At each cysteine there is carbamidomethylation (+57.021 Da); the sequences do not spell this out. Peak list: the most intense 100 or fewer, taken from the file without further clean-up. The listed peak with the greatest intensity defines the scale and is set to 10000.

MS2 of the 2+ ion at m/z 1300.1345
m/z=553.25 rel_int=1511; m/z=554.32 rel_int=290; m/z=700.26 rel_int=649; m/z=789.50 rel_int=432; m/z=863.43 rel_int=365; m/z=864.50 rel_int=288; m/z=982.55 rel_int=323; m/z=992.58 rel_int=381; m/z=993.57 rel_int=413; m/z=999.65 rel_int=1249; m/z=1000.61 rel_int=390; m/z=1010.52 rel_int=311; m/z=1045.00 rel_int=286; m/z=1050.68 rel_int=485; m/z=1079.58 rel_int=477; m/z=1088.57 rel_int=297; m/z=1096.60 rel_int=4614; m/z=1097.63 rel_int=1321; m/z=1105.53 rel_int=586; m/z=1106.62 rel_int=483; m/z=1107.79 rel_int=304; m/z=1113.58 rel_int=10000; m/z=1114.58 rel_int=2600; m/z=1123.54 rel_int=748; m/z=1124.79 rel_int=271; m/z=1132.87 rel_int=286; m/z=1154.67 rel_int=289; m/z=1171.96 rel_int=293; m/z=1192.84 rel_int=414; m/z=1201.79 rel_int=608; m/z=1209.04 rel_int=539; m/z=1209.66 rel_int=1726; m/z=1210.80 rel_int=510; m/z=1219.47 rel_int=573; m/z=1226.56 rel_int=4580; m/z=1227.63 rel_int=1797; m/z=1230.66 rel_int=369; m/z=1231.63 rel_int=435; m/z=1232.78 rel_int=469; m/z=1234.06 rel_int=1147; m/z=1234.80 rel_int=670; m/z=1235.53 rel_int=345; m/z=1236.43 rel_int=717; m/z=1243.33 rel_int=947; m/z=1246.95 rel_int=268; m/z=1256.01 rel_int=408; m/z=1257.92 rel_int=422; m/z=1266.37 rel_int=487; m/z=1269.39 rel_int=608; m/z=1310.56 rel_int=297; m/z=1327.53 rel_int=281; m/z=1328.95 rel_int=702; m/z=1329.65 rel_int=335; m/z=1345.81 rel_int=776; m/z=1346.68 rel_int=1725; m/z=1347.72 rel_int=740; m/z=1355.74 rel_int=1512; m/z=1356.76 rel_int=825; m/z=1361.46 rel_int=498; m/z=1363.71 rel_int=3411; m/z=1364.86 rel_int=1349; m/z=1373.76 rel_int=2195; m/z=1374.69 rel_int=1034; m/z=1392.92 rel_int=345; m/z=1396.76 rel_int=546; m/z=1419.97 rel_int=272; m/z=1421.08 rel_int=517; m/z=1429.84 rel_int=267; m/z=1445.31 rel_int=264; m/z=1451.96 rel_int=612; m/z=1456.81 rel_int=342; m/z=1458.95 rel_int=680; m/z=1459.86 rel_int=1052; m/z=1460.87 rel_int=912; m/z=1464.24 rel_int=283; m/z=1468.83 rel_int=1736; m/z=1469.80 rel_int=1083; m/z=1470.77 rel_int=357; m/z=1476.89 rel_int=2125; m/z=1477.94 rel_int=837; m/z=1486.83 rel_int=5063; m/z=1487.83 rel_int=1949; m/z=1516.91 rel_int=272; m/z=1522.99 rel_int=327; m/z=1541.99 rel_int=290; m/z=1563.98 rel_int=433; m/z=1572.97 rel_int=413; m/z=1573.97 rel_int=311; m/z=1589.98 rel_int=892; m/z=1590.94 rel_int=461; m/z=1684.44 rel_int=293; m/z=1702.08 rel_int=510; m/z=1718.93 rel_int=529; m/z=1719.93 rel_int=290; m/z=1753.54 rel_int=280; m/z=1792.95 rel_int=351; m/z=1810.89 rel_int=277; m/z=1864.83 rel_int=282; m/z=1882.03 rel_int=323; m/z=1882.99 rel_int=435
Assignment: EQQNAFYEILHLPNLNEEQRN [99%]
PTMs: none | Chemical formula: C113H171N33O38 | Calculated monoisotopic mass: 2598.2463 Da | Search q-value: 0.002 | Protein: Immunoglobulin G-binding protein A (spa, P38507) | Residues: 219-239
Peak annotations: 553.25 b5-H2O | 789.50 y6 | 863.43 b7-H2O | 982.55 a8 | 992.58 b8-H2O | 993.57 b8-NH3 | 1010.52 b8 | 1096.60 y9-NH3 | 1097.63 y9-NH3 13C | 1105.53 b9-H2O | 1113.58 y9 | 1114.58 y9 13C | 1123.54 b9 | 1209.66 y10-NH3 | 1210.80 y10-NH3 13C | 1226.56 y10 | 1227.63 y10 13C | 1346.68 y11-NH3 | 1347.72 y11-NH3 13C | 1355.74 b11-H2O | 1363.71 y11 | 1364.86 y11 13C | 1373.76 b11 | 1374.69 b11 13C | 1459.86 y12-NH3 | 1460.87 y12-NH3 13C | 1468.83 b12-H2O | 1476.89 y12 | 1477.94 y12 13C | 1486.83 b12 | 1487.83 b12 13C | 1572.97 y13-NH3 | 1573.97 y13-NH3 13C | 1589.98 y13 | 1590.94 y13 13C | 1718.93 y14 | 1719.93 y14 13C | 1792.95 b15-H2O | 1882.03 y15 | 1882.99 y15 13C

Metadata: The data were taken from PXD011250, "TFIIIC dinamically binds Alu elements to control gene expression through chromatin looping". The sample comes from Homo sapiens. Experimental condition: extract: chromatin immunoprecipitation, on-bead tryptic digest. The protein sample was treated with trypsin for digestion. Fragment spectra were generated by CID and measured on LTQ Orbitrap Velos. MS2 resolution: low (0.5 m/z tolerance).